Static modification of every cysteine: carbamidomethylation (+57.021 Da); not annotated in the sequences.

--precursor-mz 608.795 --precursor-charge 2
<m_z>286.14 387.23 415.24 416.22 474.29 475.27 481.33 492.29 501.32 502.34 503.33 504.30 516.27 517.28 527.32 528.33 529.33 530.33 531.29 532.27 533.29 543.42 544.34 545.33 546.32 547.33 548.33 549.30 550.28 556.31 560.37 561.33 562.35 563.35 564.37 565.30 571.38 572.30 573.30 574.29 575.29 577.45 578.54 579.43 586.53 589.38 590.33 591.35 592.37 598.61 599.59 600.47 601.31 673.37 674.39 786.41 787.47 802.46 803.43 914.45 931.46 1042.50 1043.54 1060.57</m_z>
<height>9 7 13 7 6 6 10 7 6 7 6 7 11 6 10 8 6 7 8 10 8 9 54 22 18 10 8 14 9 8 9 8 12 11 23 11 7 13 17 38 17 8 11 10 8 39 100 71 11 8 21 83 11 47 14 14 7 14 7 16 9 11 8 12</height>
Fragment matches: 544.34 y4, 673.37 y5 +E, 802.46 y6 +E, 931.46 y7 +E, 1060.57 y8 +E, 286.14 b2 +RE, 415.24 b3 +E, 786.41 b6 +EEL, 914.45 b7 +Q, 1042.50 b8 +Q, 387.23 a3, 516.27 a4, 527.32 y4-NH3 or b4-NH3, 545.33 y4 isotope, 674.39 y5 isotope, 787.47 b6 isotope, 803.43 y6 isotope
Match: REEEELQQR (confidence 0.99)
PTMs: none; Formula: C48H81N17O20; Theoretical neutral mass: 1215.5844 Da; Share of listed intensity explained: 27%; Bonds covered: 8 of 8; Residues the ladder does not order: none

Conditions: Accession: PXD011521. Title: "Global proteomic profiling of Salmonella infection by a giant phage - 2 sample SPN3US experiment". Proteins were subjected to digestion with trypsin. Recorded on LTQ Orbitrap Velos. Expect fragment mass errors of up to 0.5 m/z.